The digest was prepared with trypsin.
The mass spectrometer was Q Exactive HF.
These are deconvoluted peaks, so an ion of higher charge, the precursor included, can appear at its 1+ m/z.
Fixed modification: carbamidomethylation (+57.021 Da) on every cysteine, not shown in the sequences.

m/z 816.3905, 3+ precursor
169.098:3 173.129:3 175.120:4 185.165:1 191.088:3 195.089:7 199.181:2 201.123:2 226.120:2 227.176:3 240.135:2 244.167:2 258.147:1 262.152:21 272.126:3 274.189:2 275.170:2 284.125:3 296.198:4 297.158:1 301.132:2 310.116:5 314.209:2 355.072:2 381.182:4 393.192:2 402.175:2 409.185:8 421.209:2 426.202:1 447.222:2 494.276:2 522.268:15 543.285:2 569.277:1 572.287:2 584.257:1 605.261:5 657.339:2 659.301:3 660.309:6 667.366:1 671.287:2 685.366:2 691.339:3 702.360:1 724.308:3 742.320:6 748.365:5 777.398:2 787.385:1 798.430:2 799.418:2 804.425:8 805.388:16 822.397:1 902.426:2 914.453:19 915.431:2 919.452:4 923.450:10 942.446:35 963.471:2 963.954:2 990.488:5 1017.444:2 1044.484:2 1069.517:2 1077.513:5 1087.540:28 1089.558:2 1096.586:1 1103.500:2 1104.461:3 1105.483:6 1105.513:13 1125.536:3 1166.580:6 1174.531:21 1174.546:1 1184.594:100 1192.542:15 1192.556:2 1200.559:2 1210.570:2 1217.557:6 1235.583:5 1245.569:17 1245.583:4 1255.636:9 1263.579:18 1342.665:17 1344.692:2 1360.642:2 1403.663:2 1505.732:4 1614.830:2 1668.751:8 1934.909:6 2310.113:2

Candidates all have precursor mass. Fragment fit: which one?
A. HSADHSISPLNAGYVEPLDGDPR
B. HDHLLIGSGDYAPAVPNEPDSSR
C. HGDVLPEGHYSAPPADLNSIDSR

Option C: HGDVLPEGHYSAPPADLNSIDSR. How many b and y ions match? 3 for A, 4 for B and 23 for C.

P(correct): 99%
Peak annotations: int. AP = 169.10, int. SI-CO = 173.13, y(1) = 175.12, b(2) = 195.09, int. SI = 201.12, y(2) = 262.15, int. GDV = 272.13, int. PEG = 284.13, int. HY = 301.13, b(3) = 310.12, b(4) = 409.19, a(5) = 494.28, b(5) = 522.27, y(6) = 691.34, b(7) = 748.37, y(7) = 804.43, b(8) = 805.39, y(8)-NH3 = 902.43, a(9) = 914.45, y(8) = 919.45, b(9) = 942.45, y(9) = 990.49, a(10) = 1077.51, y(10) = 1087.54, b(10) = 1105.51, y(11)-H2O = 1166.58, b(11)-H2O = 1174.53, y(11) = 1184.59, b(11) = 1192.54, a(12) = 1235.58, b(12)-H2O = 1245.57, y(12) = 1255.64, b(12) = 1263.58, y(13) = 1342.67, b(13) = 1360.64, y(14) = 1505.73, y(22) = 2310.11